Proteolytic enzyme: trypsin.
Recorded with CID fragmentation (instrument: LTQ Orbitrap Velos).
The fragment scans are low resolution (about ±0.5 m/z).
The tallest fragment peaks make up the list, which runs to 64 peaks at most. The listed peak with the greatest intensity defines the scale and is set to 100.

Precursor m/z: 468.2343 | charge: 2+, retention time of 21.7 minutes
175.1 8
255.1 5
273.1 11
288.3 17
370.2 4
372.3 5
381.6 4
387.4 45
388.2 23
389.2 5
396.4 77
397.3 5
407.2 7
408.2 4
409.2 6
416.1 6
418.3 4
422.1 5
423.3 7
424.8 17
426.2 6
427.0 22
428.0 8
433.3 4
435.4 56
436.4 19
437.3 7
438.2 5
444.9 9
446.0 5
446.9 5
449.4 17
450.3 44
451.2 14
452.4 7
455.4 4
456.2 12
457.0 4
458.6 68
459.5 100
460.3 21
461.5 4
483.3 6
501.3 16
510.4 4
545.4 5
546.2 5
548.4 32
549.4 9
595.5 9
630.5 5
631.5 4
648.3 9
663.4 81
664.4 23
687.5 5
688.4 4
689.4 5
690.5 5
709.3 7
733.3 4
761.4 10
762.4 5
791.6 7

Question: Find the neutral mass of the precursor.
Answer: Mass (neutral) 934.454 Da, computed as (m/z − 1.00728) × 2.

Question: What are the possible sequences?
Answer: SGQDLM(ox)IR [0.99]

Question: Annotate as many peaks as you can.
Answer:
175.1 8 y1
255.1 5 b3-H2O
273.1 11 b3
288.3 17 y2
370.2 4 b4-H2O
372.3 5 n/a
381.6 4 n/a
387.4 45 y6-H2O^2
388.2 23 n/a
389.2 5 n/a
396.4 77 y6^2
397.3 5 n/a
407.2 7 n/a
408.2 4 n/a
409.2 6 n/a
416.1 6 n/a
418.3 4 y3-NH3
422.1 5 n/a
423.3 7 n/a
424.8 17 y7^2
426.2 6 n/a
427.0 22 n/a
428.0 8 n/a
433.3 4 n/a
435.4 56 y3
436.4 19 y3 iso1
437.3 7 n/a
438.2 5 n/a
444.9 9 n/a
446.0 5 n/a
446.9 5 n/a
449.4 17 n/a
450.3 44 n/a
451.2 14 n/a
452.4 7 n/a
455.4 4 n/a
456.2 12 n/a
457.0 4 n/a
458.6 68 n/a
459.5 100 prec-H2O^2
460.3 21 n/a
461.5 4 n/a
483.3 6 b5-H2O
501.3 16 b5
510.4 4 n/a
545.4 5 n/a
546.2 5 n/a
548.4 32 y4
549.4 9 y4 iso1
595.5 9 n/a
630.5 5 n/a
631.5 4 n/a
648.3 9 b6
663.4 81 y5
664.4 23 y5 iso1
687.5 5 n/a
688.4 4 n/a
689.4 5 n/a
690.5 5 n/a
709.3 7 n/a
733.3 4 n/a
761.4 10 b7
762.4 5 b7 iso1
791.6 7 y6